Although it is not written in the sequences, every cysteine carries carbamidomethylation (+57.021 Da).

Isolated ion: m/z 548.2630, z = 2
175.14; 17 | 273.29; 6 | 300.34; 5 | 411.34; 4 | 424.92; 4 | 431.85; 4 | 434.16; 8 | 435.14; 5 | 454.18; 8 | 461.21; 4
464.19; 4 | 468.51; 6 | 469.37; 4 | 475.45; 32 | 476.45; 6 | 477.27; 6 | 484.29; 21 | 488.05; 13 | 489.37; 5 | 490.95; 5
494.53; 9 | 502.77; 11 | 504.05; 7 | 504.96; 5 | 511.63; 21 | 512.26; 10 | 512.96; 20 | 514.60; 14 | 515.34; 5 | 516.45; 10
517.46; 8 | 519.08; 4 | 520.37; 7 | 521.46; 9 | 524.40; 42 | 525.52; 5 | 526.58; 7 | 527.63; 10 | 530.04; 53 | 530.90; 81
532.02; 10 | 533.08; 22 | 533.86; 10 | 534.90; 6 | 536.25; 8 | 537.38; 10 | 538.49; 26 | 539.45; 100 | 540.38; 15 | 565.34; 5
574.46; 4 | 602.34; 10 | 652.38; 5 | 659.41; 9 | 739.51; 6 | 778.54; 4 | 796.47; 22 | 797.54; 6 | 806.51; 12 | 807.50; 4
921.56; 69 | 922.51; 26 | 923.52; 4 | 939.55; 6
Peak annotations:
y1 +R: 175.14
y4 +GFD: 494.53
y5 +A: 565.34
y6 +S: 652.38
y7 +S: 739.51
y8 +G: 796.47
b2 +(+42.01)-SR(+14.02): 300.34
b6: 602.34
b7 +G: 659.41
b8 +F: 806.51
b9 +D: 921.56
prec-H2O^2: 539.45
y8 isotope: 797.54
b8 isotope: 807.50
b9 isotope: 922.51
Sequences that fit: {"(+42.01)-SR(+14.02)GSSAGFDR": 0.99}
Modified residues: acetylation on the N-terminus and methylation on R2 | Molecular formula: C44H70N16O17 | Precursor mass error: +0.9 ppm | Bonds covered: 8 of 9 | From protein: Proteasome subunit alpha type-6 (PSMA6, P60900) | Organism: Homo sapiens | Neutral mass: 1094.511 Da

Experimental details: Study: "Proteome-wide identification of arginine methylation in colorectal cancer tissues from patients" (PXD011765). Sample from Homo sapiens. Recorded for this sample: material: colon tumour tissue, pooled from 10 patients; clinical group: colorectal cancer stage II and III. Protein cleavage by trypsin. Recorded with CID fragmentation (instrument: LTQ Orbitrap Velos). Low-resolution MS/MS; allow 0.5 m/z on fragment masses.